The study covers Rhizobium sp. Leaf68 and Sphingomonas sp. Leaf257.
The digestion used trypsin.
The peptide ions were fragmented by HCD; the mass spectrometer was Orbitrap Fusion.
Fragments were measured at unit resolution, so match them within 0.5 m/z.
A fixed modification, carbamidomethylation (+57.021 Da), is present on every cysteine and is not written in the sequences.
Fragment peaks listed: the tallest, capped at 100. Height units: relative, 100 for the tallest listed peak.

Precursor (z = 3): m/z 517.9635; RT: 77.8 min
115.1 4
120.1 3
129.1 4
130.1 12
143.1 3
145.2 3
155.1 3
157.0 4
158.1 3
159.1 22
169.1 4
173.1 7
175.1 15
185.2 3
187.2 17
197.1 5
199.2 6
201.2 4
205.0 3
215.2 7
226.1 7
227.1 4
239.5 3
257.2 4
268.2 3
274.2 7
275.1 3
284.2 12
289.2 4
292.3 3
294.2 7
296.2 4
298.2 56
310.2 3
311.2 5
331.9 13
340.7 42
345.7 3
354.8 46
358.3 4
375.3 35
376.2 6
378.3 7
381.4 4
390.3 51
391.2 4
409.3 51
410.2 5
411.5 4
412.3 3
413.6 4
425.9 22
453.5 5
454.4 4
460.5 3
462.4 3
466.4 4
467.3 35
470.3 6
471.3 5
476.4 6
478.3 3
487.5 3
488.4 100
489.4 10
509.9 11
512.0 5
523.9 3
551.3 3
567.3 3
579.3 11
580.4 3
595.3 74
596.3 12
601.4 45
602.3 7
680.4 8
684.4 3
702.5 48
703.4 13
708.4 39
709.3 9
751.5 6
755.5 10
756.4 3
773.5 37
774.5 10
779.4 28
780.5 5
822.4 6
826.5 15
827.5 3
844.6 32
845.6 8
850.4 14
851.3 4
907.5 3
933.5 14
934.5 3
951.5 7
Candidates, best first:
- RHDWLAATILTVR 0.99
Molecular formula: C70H114N22O18 | Backbone bonds with an ion: 11 of 12 | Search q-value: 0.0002 | Source protein: Alpha-1,4 glucan phosphorylase (N4G62_12040, A0ABU5LS74) | Protein positions: 37-49 | Neutral mass: 1550.869 Da
Fragment annotation:
- y_4, 488.4
- b_4, 595.3
- b_4(2+), 298.2
- b_6(2+), 390.3
- b_3, 409.3
- y_6, 702.5
- b_5(2+), 354.8
- y_5, 601.4
- b_5, 708.4
- y_7, 773.5
- y_3, 375.3
- b_8-H2O(2+), 467.3
- y_8, 844.6
- b_6, 779.4
- b_7(2+), 425.9
- immonium W, 159.1
- y_8-H2O, 826.5
- y_1, 175.1
- b_8-H2O, 933.5
- b_7, 850.4
- y_6+i, 703.4
- b_4+i, 596.3
- b_7(3+), 284.2
- y_7-H2O, 755.5
- y_4+i, 489.4
- y_7+i, 774.5
- b_5+i, 709.3
- y_8+i, 845.6
- b_8, 951.5
- y_2, 274.2
- y_5+i, 602.3
- b_2, 294.2
- y_3+i, 376.2
- b_6+i, 780.5
- b_3+i, 410.2
- y_2-NH3, 257.2
- a_1, 129.1
- b_7+i, 851.3